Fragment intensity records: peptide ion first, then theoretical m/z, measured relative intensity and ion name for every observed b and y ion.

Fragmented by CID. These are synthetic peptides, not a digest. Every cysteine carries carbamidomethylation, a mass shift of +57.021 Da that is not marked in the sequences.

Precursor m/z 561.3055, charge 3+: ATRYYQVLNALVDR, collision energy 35
175.119 20 y1
246.632 30 b4++
290.146 100 y2
344.193 70 y6++
389.214 589 y3
392.193 130 b6++
400.735 130 y7++
441.727 290 b7++
450.269 40 y8++
498.269 559 b8++
502.298 559 y4
514.298 20 y9++
555.291 40 b9++
573.336 310 y5
590.809 490 b10++
647.351 400 b11++
655.320 20 b5
687.378 999 y6
696.885 120 b12++
754.399 40 b13++
755.412 20 y12++
783.378 180 b6
800.462 210 y7
882.447 300 b7
899.531 50 y8
995.531 80 b8
1180.611 10 b10

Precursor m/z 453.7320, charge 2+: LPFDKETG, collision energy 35
177.087 10 y2
211.144 60 b2
348.664 60 y6++
358.213 10 b3
397.190 999 y7++
416.216 80 b7++
434.225 20 y4
549.251 50 y5
696.320 230 y6
730.377 20 b6
793.373 110 y7

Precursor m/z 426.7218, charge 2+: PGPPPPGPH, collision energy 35
155.081 50 b2
156.077 30 y1
252.134 50 b3
253.130 10 y2
301.158 30 y6++
349.187 90 b4
349.685 999 y7++
378.195 40 y8++
407.204 30 y4
446.240 30 b5
504.257 90 y5
543.293 10 b6
601.309 130 y6
697.367 10 b8
698.362 60 y7
755.383 40 y8

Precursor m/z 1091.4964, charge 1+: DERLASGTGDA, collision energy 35
401.178 20 b3
585.299 10 b5
830.400 10 b8
847.427 160 y9
887.422 240 b9
976.469 999 y10
1002.449 819 b10

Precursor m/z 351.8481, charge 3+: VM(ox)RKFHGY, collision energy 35
182.081 354 y1
239.103 516 y2
266.157 32 b4++
339.691 129 b5++
376.162 741 y3
408.221 999 b6++
436.732 741 b7++
477.734 677 y7++

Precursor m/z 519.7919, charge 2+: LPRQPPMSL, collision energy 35
211.144 20 b2
219.134 360 y2
296.682 70 b5++
345.208 120 b6++
350.174 20 y3
367.245 100 b3
410.729 290 b7++
447.227 160 y4
454.245 999 b8++
463.250 929 y8++
495.304 559 b4
544.280 559 y5
592.357 160 b5
672.339 30 y6
689.409 10 b6
820.450 809 b7
828.440 110 y7
907.482 110 b8
925.492 80 y8

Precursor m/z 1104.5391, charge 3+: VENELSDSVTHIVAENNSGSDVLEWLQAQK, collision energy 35
343.161 30 b3
346.208 90 y3
451.740 20 y7++
472.204 60 b4
474.267 290 y4
508.282 20 y8++
557.816 40 y9++
585.288 70 b5
587.351 350 y5
606.281 20 b11++
615.330 50 y10++
658.846 50 y11++
662.823 40 b12++
672.320 30 b6
687.357 50 y12++
712.357 90 b13++
730.873 80 y13++
747.875 60 b14++
773.430 799 y6
787.347 100 b7
812.397 170 b15++
844.916 180 y15++
869.418 140 b16++
874.379 50 b8
902.473 789 y7
909.437 230 y16++
926.440 220 b17++
944.955 380 y17++
969.956 280 b18++
973.447 120 b9
994.490 190 y18++
998.466 180 b19++
1015.557 999 y8
1041.982 300 b20++
1051.032 130 y19++
1074.495 110 b10
1114.625 170 y9
1119.561 80 y20++
1149.030 200 b22++
1170.085 170 y21++
1205.572 430 b23++
1211.554 150 b11
1219.619 100 y22++
1229.652 270 y10
1263.135 110 y23++
1270.093 609 b24++
1316.684 230 y11
1320.649 160 y24++
1324.638 290 b12
1363.133 579 b25++
1364.165 340 y25++
1373.706 430 y12
1419.675 809 b26++
1420.707 210 y26++
1423.706 949 b13
1460.738 240 y13
1483.704 240 b27++
1485.228 70 y27++
1494.743 380 b14
1519.223 300 b28++
1542.249 100 y28++
1574.781 280 y14
1583.252 250 b29++
1606.771 40 y29++
1623.786 330 b15
1688.824 110 y15
1737.829 70 b16
1817.866 30 y16
1851.872 30 b17
1888.904 70 y17
1938.904 40 b18

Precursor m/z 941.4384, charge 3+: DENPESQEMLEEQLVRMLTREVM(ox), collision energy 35
359.120 30 b3
526.273 20 y8++
575.807 10 y9++
651.313 20 y5
696.379 10 y11++
760.900 30 y12++
800.306 20 b7
825.421 60 y13++
881.963 50 y14++
895.438 10 y7
929.348 50 b8
947.483 20 y15++
1012.005 110 y16++
1076.034 80 y17++
1119.550 190 y18++
1184.071 60 y19++
1232.598 999 y20++
1289.619 140 y21++
1329.131 30 b22++